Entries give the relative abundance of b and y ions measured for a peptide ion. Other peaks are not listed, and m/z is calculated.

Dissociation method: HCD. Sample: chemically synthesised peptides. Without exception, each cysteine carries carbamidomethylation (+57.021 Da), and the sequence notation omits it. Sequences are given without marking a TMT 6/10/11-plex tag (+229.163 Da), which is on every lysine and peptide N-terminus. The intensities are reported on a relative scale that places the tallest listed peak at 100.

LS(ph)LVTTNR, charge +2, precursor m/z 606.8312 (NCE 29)
175.119   76 [y1]
289.162   21 [y2]
343.254   66 [b1]
390.210   31 [y3]
491.257   100 [y4]
510.253   41 [b2]
590.326   49 [y5]
623.337   11 [b3]
703.410   92 [y6]
722.405   50 [b4]
870.408   10 [y7]
1038.543   9 [b7]

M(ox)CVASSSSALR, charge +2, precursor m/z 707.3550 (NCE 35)
175.119   100 [y1]
288.203   5 [y2]
359.240   6 [y3]
377.206   16 [b1]
446.272   7 [y4]
533.304   8 [y5]
537.236   8 [b2]
620.336   12 [y6]
636.305   8 [b3]
778.405   33 [y8]
794.374   6 [b5]
877.474   32 [y9]
881.406   4 [b6]
1037.504   32 [y10]
1055.470   2 [b8]
1126.507   5 [b9]
1239.591   2 [b10]

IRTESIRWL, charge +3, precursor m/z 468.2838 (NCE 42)
132.102   25 [y1]
250.181   43 [b2^2]
300.705   7 [b3^2]
318.181   18 [y2]
343.254   72 [b1]
365.226   47 [b4^2]
408.742   87 [b5^2]
465.285   42 [b6^2]
474.282   100 [y3]
499.355   4 [b2]
530.799   19 [y8^2]
674.398   91 [y5]
729.446   7 [b4]
803.441   30 [y6]
816.478   9 [b5]
904.489   23 [y7]
929.562   15 [b6]

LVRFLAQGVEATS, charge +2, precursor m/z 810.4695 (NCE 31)
106.050   1 [y1]
207.098   12 [y2]
278.135   2 [y3]
343.254   10 [b1]
407.177   2 [y4]
442.323   3 [b2]
529.340   5 [b7^2]
557.850   11 [b8^2]
563.267   1 [y6]
598.424   2 [b3]
607.385   25 [b9^2]
671.906   100 [b10^2]
691.326   2 [y7]
707.424   73 [b11^2]
757.948   85 [b12^2]
858.576   3 [b5]
929.613   4 [b6]
1057.672   5 [b7]
1114.693   4 [b8]
1213.762   7 [b9]
1277.685   2 [y12]
1342.804   4 [b10]
1413.842   2 [b11]

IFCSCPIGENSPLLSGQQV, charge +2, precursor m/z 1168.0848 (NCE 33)
118.086   2 [y1]
246.145   37 [y2]
343.254   21 [b1]
374.203   4 [y3]
431.225   6 [y4]
490.323   16 [b2]
518.257   13 [y5]
631.341   12 [y6]
650.353   17 [b3]
737.385   19 [b4]
841.478   30 [y8]
897.416   100 [b5]
928.510   3 [y9]
994.469   7 [b6]
1107.553   72 [b7]
1164.574   18 [b8]
1228.617   2 [y12]
1293.617   35 [b9]
1407.660   34 [b10]
1494.692   39 [b11]
1704.829   12 [b13]
1817.913   7 [b14]

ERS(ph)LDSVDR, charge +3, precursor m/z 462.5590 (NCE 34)
175.119   100 [y1]
258.161   39 [b2^2]
290.146   9 [y2]
341.660   32 [b3^2]
359.213   12 [b1]
389.214   14 [y3]
455.715   36 [b5^2]
476.246   79 [y4]
499.231   7 [b6^2]
591.273   36 [y5]
606.279   15 [b8^2]
704.357   21 [y6]